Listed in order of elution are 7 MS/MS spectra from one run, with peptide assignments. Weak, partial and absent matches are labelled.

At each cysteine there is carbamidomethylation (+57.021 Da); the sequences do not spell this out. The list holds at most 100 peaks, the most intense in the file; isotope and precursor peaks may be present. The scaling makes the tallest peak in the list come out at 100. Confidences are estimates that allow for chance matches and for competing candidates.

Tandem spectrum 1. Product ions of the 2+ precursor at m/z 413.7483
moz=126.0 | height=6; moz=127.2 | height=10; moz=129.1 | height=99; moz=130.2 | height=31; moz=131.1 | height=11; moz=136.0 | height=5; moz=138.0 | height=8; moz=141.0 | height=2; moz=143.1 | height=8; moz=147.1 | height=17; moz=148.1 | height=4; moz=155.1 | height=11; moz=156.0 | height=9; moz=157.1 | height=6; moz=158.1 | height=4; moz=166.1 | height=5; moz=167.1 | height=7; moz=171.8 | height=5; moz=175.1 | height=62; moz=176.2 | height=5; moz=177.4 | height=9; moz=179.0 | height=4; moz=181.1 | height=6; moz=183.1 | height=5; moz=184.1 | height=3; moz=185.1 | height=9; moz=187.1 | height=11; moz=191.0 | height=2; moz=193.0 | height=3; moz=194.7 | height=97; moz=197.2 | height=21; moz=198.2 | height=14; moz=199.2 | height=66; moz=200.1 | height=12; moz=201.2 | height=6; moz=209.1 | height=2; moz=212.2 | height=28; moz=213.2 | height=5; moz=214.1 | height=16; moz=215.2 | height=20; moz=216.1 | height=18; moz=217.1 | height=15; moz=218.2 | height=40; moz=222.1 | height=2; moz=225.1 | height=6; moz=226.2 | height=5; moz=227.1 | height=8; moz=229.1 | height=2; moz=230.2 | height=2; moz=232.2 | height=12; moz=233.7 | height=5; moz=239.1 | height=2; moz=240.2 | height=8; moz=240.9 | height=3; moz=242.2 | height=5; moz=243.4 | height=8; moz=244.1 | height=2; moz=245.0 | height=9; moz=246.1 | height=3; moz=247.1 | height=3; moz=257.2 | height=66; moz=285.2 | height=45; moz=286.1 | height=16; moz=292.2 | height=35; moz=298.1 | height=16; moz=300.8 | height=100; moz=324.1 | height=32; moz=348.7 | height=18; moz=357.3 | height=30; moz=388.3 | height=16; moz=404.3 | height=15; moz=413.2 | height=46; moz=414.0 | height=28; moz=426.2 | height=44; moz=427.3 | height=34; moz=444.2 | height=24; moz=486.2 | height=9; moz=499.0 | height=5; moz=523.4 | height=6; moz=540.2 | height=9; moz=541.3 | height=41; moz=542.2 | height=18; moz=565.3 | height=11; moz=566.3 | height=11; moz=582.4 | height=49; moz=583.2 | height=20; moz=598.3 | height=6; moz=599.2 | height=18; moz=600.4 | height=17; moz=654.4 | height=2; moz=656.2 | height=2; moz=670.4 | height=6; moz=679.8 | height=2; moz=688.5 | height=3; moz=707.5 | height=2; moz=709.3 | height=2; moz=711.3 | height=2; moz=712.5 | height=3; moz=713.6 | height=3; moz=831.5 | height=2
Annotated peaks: 175.1: y1 +R, 444.2: y3 +RL, 541.3: y4 +P, 357.3: y6++ +GD, 426.2: y3-H2O, 143.1: a2, 542.2: y4 isotope
Candidates:
1. IGDPRLR 0.45

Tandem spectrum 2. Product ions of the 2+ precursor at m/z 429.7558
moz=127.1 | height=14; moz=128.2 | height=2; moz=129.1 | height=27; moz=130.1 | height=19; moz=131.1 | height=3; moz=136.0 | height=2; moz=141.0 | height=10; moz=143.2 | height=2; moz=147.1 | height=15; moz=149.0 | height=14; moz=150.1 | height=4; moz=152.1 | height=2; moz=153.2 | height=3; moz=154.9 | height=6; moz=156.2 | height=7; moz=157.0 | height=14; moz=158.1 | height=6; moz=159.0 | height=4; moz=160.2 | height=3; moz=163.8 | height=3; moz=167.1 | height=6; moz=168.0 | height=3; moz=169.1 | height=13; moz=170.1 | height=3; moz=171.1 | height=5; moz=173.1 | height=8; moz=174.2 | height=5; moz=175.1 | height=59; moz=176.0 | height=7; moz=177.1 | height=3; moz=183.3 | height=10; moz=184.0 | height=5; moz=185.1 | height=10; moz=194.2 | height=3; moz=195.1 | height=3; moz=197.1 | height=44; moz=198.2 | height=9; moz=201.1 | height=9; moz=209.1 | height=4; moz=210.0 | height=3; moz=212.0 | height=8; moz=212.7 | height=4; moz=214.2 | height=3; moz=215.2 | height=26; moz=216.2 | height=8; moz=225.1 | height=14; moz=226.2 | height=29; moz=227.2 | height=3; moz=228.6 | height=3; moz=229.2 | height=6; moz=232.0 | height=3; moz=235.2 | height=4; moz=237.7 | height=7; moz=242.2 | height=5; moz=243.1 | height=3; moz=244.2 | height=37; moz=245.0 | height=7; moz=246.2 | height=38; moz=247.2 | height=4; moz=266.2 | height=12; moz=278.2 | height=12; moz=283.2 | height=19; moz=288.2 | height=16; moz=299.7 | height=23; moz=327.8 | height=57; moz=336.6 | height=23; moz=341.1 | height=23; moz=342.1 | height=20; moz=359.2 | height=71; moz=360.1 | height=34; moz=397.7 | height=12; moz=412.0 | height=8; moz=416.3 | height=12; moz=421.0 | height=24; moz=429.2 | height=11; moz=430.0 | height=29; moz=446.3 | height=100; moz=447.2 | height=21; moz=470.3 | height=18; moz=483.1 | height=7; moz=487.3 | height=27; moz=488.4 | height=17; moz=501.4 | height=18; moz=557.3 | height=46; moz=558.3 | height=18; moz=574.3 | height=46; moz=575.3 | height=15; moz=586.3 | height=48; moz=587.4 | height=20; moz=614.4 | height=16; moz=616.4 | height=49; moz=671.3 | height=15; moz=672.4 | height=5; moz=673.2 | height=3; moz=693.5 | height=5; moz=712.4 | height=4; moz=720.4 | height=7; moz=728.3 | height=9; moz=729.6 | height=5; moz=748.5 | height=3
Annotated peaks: 175.1: y1 +R, 246.2: y2 +A, 446.3: y4 +TV, 616.4: y6 +VA, 157.0: y1-H2O, 712.4: y7-NH3, 225.1: b2-H2O, 421.0: precursor-H2O++, 447.2: y4 isotope
Candidates:
1. EIVATVAR 0.45

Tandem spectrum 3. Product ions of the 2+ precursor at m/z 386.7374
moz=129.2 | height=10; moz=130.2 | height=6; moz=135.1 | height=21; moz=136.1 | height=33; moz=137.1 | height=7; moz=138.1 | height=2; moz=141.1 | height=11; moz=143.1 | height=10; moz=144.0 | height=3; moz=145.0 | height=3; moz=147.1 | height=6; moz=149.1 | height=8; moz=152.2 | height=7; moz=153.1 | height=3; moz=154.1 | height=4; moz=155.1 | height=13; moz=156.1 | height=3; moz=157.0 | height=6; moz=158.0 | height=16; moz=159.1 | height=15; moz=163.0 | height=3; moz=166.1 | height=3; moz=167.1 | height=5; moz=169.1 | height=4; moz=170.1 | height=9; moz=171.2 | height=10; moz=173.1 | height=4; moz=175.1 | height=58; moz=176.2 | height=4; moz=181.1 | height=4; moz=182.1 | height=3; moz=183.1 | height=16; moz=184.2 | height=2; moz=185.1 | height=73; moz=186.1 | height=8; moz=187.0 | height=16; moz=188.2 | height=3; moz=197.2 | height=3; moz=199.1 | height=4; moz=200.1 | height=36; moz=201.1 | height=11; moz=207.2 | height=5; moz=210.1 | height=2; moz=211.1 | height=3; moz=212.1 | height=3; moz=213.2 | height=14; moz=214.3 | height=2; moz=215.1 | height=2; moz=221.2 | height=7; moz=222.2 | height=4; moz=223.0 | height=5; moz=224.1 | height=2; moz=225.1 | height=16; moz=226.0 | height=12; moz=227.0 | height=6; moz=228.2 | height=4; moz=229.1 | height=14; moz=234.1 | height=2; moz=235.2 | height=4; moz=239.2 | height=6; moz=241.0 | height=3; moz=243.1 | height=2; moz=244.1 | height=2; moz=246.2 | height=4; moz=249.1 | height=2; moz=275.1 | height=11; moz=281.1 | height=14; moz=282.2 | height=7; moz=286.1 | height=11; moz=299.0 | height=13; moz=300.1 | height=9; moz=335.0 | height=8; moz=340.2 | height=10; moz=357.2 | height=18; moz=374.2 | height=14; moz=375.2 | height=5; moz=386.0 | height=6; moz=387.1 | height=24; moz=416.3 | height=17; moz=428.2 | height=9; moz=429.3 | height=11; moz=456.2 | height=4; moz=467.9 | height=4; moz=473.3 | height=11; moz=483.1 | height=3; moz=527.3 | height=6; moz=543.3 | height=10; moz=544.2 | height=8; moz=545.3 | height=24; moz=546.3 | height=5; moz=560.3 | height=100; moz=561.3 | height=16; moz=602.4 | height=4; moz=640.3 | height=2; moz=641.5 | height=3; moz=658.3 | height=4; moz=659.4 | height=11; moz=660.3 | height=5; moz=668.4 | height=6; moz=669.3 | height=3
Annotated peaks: 175.1: y1 +R, 374.2: y3 +AQ, 473.3: y4 +V, 560.3: y5 +S, 659.4: y6 +V, 213.2: b2 +LV, 357.2: y3-NH3, 456.2: y4-NH3, 543.3: y5-NH3, 185.1: a2, 375.2: y3 isotope, 561.3: y5 isotope, 660.3: y6 isotope
Candidates:
1. LVSVAQR 0.65

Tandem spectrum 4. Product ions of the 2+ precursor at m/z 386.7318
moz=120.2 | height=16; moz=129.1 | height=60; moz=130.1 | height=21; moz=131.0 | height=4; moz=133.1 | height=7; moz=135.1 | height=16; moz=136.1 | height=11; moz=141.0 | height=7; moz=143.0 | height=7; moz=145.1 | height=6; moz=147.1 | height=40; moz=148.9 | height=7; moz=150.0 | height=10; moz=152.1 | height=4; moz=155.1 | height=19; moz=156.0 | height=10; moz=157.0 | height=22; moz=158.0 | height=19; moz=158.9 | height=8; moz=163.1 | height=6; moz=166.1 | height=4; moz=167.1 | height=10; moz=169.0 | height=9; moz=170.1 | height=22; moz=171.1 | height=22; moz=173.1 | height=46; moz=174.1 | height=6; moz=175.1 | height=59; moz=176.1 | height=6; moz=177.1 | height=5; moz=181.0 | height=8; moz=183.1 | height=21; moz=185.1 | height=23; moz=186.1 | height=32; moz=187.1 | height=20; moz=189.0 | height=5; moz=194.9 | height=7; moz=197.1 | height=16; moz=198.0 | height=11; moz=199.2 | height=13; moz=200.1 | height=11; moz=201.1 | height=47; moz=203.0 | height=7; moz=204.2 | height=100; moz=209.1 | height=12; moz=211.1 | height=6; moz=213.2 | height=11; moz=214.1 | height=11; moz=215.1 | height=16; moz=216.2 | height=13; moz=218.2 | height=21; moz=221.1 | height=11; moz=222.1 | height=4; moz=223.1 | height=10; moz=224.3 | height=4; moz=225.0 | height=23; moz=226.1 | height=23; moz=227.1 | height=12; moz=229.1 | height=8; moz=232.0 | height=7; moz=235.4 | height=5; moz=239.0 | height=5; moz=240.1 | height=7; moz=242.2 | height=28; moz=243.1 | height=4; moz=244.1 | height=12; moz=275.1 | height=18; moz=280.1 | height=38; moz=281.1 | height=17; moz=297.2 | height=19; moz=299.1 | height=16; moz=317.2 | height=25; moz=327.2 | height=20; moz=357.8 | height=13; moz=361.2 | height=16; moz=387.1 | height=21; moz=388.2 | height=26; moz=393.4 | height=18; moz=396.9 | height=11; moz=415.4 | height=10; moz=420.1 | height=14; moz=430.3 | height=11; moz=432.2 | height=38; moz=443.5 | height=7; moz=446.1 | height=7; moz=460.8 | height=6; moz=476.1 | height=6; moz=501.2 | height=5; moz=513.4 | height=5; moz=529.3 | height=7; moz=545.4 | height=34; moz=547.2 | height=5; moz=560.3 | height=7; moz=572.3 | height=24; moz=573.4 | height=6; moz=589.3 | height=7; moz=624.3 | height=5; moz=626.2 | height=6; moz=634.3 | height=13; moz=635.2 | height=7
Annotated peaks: 147.1: y1 +K, 218.2: y2 +A, 572.3: y6, 201.1: b2 +AE, 129.1: y1-H2O, 183.1: b2-H2O, 173.1: a2, 244.1: a3, 573.4: y6 isotope
Candidates:
1. AEAIGLAK 0.50

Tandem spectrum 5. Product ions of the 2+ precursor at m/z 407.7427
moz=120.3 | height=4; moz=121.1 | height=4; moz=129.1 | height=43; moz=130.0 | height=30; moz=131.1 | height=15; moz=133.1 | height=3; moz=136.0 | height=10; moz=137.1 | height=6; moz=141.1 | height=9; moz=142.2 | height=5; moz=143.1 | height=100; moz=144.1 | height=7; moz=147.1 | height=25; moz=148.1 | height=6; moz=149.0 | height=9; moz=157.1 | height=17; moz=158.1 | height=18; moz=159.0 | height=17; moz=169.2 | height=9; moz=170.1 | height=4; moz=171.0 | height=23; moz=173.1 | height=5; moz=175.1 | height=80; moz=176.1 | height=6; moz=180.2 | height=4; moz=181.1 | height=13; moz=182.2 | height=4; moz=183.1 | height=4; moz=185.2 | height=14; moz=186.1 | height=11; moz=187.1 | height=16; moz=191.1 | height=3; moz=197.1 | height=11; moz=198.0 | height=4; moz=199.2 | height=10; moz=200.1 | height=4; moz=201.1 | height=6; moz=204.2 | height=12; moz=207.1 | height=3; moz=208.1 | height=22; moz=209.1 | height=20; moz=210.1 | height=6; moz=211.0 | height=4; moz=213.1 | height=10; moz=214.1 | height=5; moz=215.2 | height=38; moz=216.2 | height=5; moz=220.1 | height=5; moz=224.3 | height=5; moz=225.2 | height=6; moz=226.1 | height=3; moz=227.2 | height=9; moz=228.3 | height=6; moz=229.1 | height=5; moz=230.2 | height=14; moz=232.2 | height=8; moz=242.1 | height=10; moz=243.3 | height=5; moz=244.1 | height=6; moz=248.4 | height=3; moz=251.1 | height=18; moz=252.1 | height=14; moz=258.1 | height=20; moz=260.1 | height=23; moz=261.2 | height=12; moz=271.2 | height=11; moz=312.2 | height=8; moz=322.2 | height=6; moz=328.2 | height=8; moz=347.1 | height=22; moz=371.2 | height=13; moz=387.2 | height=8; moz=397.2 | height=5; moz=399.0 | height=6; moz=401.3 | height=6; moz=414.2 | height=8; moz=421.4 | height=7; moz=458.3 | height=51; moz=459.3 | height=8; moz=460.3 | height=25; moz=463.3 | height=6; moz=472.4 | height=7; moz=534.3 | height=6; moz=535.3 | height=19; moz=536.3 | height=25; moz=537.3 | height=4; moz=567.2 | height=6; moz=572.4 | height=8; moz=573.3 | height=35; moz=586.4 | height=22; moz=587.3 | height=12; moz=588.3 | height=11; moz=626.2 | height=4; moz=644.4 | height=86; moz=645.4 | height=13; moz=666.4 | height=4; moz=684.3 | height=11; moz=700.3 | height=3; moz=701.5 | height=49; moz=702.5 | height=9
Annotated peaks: 175.1: y1 +R, 387.2: y3 +LV, 458.3: y4 +A, 644.4: y6 +GE, 171.0: b2 +GL, 157.1: y1-H2O, 158.1: y1-NH3, 143.1: a2, 459.3: y4 isotope, 645.4: y6 isotope
Candidates:
1. GLGEALVR 0.55

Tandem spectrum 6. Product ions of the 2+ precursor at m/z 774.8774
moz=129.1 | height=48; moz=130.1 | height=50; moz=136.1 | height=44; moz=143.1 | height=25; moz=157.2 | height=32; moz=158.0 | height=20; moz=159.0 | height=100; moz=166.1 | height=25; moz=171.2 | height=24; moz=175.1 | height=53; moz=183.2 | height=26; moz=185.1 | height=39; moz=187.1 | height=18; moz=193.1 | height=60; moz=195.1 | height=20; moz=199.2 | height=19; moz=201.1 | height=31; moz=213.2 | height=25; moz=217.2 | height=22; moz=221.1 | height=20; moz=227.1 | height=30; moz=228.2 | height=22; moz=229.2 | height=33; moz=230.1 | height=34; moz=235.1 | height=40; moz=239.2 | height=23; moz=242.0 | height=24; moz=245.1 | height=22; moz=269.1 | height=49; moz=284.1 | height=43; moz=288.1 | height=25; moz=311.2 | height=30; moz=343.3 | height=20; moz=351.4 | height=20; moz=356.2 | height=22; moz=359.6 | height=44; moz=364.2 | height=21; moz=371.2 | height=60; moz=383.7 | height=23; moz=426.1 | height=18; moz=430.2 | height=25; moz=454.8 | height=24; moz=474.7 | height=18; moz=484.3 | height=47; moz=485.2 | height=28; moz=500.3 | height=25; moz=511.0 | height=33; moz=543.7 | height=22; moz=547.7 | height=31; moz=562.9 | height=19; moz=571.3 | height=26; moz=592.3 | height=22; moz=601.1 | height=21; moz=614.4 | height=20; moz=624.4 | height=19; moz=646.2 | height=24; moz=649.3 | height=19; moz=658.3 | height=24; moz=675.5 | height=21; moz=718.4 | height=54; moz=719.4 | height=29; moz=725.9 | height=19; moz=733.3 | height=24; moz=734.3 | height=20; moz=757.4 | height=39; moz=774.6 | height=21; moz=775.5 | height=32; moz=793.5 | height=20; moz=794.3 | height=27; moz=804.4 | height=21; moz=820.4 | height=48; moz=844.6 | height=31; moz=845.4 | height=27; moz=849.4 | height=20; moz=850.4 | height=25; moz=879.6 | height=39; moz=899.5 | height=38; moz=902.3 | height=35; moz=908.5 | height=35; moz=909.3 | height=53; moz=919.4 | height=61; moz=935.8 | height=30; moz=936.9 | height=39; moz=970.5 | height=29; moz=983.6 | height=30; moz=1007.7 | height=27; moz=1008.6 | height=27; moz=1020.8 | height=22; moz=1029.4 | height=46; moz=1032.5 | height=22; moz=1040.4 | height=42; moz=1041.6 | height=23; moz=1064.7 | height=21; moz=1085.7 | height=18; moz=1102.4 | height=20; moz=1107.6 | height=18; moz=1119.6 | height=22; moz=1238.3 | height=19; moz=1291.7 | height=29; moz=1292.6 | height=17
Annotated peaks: 175.1: y1 +R, 430.2: y4 +AIA, 646.2: y6 +TD, 718.4: y13++, 185.1: b2 +IA, 500.3: b4 +EW, 804.4: b7 +SGC, 1119.6: b10 +VTD, 1032.5: y10-NH3, 157.2: a2, 159.0: imm. W
Candidates:
1. IAEWSGCVTDAIAR 0.75

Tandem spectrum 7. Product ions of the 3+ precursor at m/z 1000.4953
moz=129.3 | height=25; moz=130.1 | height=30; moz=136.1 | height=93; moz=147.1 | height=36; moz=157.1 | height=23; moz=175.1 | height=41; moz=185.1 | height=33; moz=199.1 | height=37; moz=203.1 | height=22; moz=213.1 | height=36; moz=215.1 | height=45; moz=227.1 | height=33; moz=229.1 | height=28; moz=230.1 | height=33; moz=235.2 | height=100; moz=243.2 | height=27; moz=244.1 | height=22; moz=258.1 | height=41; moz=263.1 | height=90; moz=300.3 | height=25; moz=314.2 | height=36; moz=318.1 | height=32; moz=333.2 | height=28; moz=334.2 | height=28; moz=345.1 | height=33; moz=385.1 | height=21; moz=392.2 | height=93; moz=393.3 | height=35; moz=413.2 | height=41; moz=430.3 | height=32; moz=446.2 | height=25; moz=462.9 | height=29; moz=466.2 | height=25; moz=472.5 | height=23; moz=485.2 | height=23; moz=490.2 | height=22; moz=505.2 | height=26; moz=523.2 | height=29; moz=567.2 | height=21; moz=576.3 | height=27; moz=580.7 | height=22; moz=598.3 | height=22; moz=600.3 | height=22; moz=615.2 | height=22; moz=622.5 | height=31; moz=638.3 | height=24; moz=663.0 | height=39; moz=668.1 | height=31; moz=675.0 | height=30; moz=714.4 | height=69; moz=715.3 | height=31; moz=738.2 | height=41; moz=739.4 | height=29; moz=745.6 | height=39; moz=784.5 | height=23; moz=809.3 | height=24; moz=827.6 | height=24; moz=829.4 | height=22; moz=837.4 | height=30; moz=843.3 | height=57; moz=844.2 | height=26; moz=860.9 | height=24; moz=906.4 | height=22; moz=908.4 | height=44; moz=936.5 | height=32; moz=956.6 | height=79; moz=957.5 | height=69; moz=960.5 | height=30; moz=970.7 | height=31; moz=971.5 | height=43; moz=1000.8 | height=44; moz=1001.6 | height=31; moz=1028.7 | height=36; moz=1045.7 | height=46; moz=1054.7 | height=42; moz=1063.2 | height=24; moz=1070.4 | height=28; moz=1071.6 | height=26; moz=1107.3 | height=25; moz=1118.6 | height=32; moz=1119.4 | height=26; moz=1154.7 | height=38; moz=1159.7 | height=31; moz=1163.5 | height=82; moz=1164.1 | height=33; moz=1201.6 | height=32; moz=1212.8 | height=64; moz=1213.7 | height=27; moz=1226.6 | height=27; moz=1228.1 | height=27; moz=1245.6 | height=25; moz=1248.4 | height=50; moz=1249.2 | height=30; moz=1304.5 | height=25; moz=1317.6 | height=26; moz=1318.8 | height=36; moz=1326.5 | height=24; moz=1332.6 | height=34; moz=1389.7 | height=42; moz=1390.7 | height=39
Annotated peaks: 175.1: y1 +R, 430.3: y4 +AAI, 714.4: y7 +GQV, 829.4: y8 +D, 960.5: y9 +M, 1332.6: y13, 1389.7: y14 +G, 970.7: y20++, 1212.8: y25++, 1248.4: y26++ +A, 263.1: b2 +YV, 392.2: b3 +E, 505.2: b4 +L, 576.3: b5 +A, 638.3: b13++, 157.1: y1-H2O, 235.2: a2, 136.1: imm. Y, 393.3: b3 isotope, 715.3: y7 isotope, 1390.7: y14 isotope
Candidates:
1. YVELAVAQADSGAHVVGPSGMMDGQVAAIR 0.99
Formula: C128H207N37O42S2 | Error: -0.0 ppm | Share of listed intensity explained: 28% | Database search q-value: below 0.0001 | Order taken from the database: Y1-V2, V6-D10, S11-A13, H14-V16, P18-M21, G24-V26, A27-I29

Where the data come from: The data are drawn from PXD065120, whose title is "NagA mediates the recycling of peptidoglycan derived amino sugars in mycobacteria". Species of origin: Mycolicibacterium smegmatis. Recorded for this sample: material: whole cells; medium: Middlebrook 7H9; time: mid-exponential phase (OD600 0.8); genotype: nagA deletion mutant. Digested with trypsin. Spectra from Orbitrap Fusion. Low-resolution MS/MS; allow 0.5 m/z on fragment masses.